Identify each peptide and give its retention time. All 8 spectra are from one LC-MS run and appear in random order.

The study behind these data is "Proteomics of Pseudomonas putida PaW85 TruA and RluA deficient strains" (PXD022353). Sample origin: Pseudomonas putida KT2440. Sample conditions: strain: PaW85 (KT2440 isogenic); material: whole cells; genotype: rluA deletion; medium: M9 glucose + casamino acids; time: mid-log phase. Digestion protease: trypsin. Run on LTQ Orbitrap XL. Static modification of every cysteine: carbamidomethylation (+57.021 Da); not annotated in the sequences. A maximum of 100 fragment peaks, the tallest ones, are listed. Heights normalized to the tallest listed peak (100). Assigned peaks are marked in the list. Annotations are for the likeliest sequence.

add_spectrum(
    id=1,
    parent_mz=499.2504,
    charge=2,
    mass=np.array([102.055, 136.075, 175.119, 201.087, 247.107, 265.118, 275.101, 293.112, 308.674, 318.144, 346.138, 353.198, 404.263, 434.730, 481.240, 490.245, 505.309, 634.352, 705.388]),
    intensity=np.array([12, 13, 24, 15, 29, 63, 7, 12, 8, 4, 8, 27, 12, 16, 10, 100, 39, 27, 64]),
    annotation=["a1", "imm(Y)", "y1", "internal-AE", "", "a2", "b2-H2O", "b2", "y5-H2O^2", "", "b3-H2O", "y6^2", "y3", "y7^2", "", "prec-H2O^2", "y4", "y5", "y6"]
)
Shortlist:
* EYAETTKR | 0.99
RT (min): 26.7

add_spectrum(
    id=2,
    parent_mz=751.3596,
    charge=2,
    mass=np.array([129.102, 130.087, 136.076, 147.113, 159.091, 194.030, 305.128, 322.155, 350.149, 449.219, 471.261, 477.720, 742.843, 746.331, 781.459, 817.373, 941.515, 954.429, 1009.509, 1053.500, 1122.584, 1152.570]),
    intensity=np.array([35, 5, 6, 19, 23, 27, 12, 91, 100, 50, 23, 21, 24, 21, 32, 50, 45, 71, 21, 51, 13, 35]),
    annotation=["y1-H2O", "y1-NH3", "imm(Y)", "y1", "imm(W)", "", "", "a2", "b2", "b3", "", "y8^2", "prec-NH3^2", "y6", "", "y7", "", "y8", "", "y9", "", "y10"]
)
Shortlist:
* WYVVHAYSGYEK | 0.99
RT (min): 119.3

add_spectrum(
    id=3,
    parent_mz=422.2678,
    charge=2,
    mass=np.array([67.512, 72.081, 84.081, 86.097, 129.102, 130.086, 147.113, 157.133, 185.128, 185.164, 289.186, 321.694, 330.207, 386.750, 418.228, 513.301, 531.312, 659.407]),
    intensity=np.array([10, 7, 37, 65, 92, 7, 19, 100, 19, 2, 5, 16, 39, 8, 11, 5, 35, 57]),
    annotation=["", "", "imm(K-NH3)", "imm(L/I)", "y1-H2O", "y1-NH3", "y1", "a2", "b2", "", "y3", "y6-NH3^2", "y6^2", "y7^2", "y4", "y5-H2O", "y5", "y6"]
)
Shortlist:
* AIKIEAAK | 0.98
RT (min): 41.7

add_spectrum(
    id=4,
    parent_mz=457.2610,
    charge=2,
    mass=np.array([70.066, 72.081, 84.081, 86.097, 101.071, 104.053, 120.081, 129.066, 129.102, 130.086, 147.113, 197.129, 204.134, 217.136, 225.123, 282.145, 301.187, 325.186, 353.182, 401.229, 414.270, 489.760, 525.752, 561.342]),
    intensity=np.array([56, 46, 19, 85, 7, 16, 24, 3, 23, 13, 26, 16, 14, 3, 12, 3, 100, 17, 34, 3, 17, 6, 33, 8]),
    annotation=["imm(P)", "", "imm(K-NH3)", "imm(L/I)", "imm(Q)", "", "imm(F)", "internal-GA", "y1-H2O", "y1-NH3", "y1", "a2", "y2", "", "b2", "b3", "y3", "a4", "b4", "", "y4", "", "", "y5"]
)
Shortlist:
* [Gln->pyro-Glu]-QLGAFLPGK | 0.99
RT (min): 186.9

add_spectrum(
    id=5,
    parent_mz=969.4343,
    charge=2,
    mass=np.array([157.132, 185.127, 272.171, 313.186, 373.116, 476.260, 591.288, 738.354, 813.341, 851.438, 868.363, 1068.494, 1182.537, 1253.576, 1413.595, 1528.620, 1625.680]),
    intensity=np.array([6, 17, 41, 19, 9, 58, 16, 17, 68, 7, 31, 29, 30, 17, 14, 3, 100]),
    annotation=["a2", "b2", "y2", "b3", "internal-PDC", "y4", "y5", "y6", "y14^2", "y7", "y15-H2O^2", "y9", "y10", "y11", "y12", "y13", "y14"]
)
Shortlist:
* IAQPDCANGCLFDGFPR | 0.99
RT (min): 167.4

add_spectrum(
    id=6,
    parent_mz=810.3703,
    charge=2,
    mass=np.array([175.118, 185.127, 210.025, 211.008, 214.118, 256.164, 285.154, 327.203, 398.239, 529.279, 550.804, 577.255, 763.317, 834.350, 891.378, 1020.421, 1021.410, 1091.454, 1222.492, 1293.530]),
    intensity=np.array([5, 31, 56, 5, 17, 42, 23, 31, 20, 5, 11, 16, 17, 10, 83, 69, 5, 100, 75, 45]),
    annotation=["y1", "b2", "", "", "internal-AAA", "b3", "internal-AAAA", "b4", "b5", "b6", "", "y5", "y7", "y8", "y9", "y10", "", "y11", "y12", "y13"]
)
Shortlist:
* LAAAAMAEGAADESGER | 0.99
RT (min): 100.1

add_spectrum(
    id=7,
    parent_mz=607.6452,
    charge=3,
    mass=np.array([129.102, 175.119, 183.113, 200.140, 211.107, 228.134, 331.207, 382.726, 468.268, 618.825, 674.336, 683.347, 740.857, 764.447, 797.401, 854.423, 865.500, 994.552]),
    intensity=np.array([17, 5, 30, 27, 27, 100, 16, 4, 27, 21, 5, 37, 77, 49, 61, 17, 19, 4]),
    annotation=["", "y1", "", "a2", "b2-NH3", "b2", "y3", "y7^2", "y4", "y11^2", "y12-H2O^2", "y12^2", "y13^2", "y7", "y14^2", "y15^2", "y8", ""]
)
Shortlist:
* LNIDENQETPAKHGVR | 0.99
RT (min): 54.6

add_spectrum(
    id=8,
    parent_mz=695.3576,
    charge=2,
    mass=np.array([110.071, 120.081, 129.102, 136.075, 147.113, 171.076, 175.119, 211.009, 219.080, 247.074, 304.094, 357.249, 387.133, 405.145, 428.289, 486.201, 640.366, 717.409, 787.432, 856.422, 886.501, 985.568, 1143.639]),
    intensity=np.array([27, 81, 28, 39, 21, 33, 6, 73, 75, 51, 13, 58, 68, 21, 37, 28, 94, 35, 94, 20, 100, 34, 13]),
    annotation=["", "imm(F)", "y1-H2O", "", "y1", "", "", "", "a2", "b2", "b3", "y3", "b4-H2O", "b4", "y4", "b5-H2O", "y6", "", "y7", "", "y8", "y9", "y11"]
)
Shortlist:
* DMGTVVFPDAPLK | 0.99
RT (min): 167.8